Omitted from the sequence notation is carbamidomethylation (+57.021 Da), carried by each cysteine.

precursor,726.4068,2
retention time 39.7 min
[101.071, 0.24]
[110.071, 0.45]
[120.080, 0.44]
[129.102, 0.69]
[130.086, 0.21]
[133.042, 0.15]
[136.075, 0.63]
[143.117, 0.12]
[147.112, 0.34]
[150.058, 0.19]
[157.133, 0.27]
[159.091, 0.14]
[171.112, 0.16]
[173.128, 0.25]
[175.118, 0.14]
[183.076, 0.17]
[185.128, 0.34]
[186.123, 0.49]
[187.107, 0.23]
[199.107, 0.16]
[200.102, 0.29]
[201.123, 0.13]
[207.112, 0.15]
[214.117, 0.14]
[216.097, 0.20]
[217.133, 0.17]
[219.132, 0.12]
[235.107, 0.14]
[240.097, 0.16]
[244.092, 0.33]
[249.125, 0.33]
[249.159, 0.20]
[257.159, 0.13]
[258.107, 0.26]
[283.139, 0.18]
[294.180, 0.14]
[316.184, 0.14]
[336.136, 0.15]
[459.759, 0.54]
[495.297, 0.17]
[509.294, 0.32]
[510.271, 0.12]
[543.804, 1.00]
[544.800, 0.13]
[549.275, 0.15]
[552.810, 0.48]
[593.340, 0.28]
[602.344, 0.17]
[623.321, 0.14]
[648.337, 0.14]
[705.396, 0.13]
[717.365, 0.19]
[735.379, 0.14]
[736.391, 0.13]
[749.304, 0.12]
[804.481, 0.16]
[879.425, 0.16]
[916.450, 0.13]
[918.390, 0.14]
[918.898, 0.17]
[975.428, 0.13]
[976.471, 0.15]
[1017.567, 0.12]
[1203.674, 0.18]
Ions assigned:
- 110.071: imm H
- 150.058: y_1
- 157.133: a_2
- 185.128: b_2
- 249.125: y_2
- 257.159: internal AGK
- 459.759: b_9(2+)
- 509.294: b_10(2+)
- 543.804: b_11-H2O(2+)
- 549.275: internal PTHVN
- 552.810: b_11(2+)
- 593.340: b_12-H2O(2+)
- 602.344: b_12(2+)
- 648.337: y_6
- 705.396: b_7
- 1203.674: b_12
Peptide matches: {"LAGKPTHVNVSVVM": "confident, 99%"}
Calculated mass: 1450.7966 Da | Share of listed intensity explained: 34% | Backbone bonds with an ion: 8 of 13 | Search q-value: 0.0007 | From protein: Isoform 1 of Immunoglobulin heavy constant alpha 1 (IGHA1, P01876-1) | Protein positions: 332-345 | Neutral mass: 1450.799 Da | Specificity: one end was not made by the enzyme

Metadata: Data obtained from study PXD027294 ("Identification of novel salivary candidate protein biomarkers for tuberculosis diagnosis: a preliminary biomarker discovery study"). Biological source: Homo sapiens. Saliva from people presenting with symptoms suggestive of tuberculosis was profiled by label-free shotgun proteomics to find candidate diagnostic protein biomarkers. Eleven confirmed TB cases were age-matched with eleven patients with other respiratory diseases, and pooled TB and non-TB samples were also run. Recorded for this sample: material: saliva. Digestion of the proteins employed trypsin. Fragmentation by HCD; spectra measured on Q Exactive.